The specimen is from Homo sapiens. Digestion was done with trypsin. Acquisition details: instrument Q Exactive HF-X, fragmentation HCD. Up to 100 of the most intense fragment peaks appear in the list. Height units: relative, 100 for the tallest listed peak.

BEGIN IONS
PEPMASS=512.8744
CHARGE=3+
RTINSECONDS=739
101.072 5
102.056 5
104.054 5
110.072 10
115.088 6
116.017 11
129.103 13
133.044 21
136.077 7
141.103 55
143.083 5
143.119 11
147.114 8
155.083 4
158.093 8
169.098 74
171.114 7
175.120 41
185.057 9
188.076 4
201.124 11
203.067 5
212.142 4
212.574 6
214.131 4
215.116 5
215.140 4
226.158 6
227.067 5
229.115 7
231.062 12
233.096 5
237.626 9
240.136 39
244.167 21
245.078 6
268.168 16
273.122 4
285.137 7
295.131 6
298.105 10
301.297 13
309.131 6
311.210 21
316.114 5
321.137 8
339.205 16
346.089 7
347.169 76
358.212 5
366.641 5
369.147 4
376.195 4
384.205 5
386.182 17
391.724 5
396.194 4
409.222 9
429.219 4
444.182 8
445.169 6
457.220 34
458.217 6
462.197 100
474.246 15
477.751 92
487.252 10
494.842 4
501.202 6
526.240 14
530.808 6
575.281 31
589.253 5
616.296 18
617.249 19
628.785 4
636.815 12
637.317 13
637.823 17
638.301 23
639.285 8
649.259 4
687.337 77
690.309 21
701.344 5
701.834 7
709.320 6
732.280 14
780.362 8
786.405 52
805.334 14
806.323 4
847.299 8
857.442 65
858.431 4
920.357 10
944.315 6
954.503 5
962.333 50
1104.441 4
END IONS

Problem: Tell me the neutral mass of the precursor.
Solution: First m/z − 1.00728, then × 3: 1535.601 Da.

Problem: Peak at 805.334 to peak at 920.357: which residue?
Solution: The residue matching the gap of 115.023 is aspartate (D), residue mass 115.027.

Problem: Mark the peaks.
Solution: y1 +R (175.120), y3 +GD (347.169), y4 +D (462.197), y5 +I (575.281), y6 +D (690.309), y7 +D (805.334), y8 +D (920.357), b2 +GR (214.131), b3²⁺ +G (136.077), b4 +D (386.182), b5 +A (457.220), b5²⁺ (229.115), b6 +C(cam) (617.249), b6²⁺ (309.131), b7 +D (732.280), b7²⁺ (366.641), b8 +D (847.299), b9 +D (962.333), y1-NH3 (158.093), y2-NH3 (273.122), y4-H2O (444.182), y4-NH3 (445.169), b4-NH3 (369.147), b9-H2O (944.315), a6 (589.253), internal DDD (346.089), imm C(cam) (133.044)

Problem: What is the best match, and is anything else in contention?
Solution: GRGDAC(cam)DDDIDGDR
Estimated confidence: firm